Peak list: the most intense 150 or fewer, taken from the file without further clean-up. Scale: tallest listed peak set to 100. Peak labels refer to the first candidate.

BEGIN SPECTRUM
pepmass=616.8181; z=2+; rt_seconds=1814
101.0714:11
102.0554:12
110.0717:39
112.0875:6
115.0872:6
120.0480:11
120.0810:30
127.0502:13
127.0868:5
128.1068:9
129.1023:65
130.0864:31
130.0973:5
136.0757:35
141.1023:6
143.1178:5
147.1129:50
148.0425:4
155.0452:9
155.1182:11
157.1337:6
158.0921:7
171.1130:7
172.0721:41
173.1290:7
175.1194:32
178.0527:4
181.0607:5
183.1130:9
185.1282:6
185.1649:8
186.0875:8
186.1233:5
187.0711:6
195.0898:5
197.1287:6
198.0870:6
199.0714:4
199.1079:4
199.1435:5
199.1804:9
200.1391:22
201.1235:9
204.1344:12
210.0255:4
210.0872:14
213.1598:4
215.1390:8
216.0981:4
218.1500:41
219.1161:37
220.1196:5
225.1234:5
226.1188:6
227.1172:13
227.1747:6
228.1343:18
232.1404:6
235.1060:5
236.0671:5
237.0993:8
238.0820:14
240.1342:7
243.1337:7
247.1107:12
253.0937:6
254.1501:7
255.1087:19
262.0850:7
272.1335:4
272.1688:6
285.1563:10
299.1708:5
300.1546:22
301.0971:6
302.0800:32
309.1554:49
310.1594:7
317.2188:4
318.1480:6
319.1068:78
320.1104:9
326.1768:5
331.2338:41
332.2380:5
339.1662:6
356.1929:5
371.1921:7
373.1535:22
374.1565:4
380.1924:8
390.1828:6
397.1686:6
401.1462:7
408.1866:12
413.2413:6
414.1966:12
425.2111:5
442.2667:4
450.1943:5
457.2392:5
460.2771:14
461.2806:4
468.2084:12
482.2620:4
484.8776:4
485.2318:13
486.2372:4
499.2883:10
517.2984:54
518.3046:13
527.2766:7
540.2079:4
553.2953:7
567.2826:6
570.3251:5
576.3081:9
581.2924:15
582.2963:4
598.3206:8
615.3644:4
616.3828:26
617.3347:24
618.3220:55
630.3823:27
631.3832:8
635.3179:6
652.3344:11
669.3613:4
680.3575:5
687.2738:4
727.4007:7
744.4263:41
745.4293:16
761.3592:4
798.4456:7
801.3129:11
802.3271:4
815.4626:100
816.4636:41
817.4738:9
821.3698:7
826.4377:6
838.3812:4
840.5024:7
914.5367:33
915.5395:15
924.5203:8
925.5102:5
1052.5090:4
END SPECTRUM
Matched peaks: Imm-E (102.0554), y1-H2O (129.1023), y1-NH3 (130.0864), internal-VA-CO (143.1178), y1 (147.1129), b2-NH3 (155.0452), internal-LA-CO (157.1337), internal-AN-CO (158.0921), internal-VA (171.1130), b2 (172.0721), internal-LA (185.1282), internal-AN (186.0875), internal-GE (187.0711), y2-H2O (200.1391), y2-NH3 (201.1235), internal-EL-CO (215.1390), y2 (218.1500), internal-M(+15.99)V-CO (219.1161), internal-M(+15.99)V-CO iso1 (220.1196), internal-EL-H2O (225.1234), internal-NL (228.1343), internal-EL (243.1337), internal-M(+15.99)V (247.1107), b3-CH4SO (255.1087), internal-NM(+15.99) (262.0850), internal-VAN (285.1563), internal-ANL (299.1708), internal-LGE (300.1546), b3-H2O (301.0971), b3-NH3 (302.0800), internal-M(+15.99)VA (318.1480), b3 (319.1068), b3 iso1 (320.1104), y3 (331.2338), y3 iso1 (332.2380), internal-ANLG (356.1929), internal-GELA (371.1921), b4-NH3 (401.1462), internal-LGEL (413.2413), internal-NLGE (414.1966), b5-CH4SO (425.2111), y4-H2O (442.2667), y4 (460.2771), y4 iso1 (461.2806), y5-H2O (499.2883), y5 (517.2984), y5 iso1 (518.3046), y6 (630.3823), y6 iso1 (631.3832), y7-NH3 (727.4007), y7 (744.4263), y7 iso1 (745.4293), y8 (815.4626), y8 iso1 (816.4636), y8 iso2 (817.4738), y9 (914.5367), y9 iso1 (915.5395)
First choice: GNM(+15.99)VANLGELAK, 99%
PTMs: oxidation on M3; Molecular formula: C51H89N15O18S; Precursor neutral mass: 1231.622 Da; Order not fixed by the main ion series: G1-N2

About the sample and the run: Source species: Homo sapiens. The sample: material: ejaculated spermatozoa. The sample was digested using trypsin. Tandem mass spectra were obtained by HCD.